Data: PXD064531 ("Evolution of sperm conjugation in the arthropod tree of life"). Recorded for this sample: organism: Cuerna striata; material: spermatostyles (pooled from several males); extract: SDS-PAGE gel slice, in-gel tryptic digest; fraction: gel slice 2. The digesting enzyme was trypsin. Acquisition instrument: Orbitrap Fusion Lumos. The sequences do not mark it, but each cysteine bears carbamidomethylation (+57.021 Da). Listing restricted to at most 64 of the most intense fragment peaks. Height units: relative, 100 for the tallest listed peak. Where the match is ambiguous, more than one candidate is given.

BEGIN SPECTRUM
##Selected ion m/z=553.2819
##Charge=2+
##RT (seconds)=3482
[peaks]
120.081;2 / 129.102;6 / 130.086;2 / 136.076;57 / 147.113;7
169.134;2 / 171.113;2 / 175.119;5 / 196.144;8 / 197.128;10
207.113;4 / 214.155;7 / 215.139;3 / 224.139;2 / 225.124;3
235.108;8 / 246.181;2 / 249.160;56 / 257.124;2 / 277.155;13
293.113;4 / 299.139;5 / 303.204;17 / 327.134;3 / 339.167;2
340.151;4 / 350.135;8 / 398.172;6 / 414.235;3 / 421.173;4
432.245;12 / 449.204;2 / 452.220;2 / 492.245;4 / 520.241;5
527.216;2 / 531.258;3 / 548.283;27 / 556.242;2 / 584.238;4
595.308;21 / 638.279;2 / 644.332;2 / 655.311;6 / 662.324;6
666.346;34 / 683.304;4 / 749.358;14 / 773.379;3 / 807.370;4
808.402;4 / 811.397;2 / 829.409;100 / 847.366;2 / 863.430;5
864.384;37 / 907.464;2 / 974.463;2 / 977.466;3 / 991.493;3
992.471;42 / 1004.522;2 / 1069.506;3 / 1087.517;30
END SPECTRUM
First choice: IYYAYEGVK (near certain)
Chemical formula: C54H76N10O15 | Theoretical neutral mass: 1104.5492 Da | Error: +0.1 ppm | Share of listed intensity explained: 65% | Backbone bonds with an ion: 8 of 8
Peak labels:
m/z 129.102: y1-H2O
m/z 130.086: y1-NH3
m/z 136.076: immonium Y
m/z 147.113: y1
m/z 207.113: int(YA-CO)
m/z 235.108: int(YA)
m/z 246.181: y2
m/z 249.160: a2
m/z 277.155: b2
m/z 293.113: int(YE)
m/z 299.139: int(YY-CO)
m/z 303.204: y3
m/z 327.134: int(YY)
m/z 350.135: int(YEG)
m/z 398.172: int(YYA)
m/z 414.235: y4-H2O
m/z 421.173: int(AYEG)
m/z 432.245: y4
m/z 449.204: int(YEGV)
m/z 527.216: int(YAYE)
m/z 595.308: y5
m/z 666.346: y6
m/z 811.397: y7-H2O
m/z 829.409: y7
m/z 974.463: y8-H2O
m/z 992.471: y8
Likely also present: QIDSNPFER (2+), giving y1 175.119, y4 548.283, y5 662.324, y6 749.358, y7 864.384, y8 977.466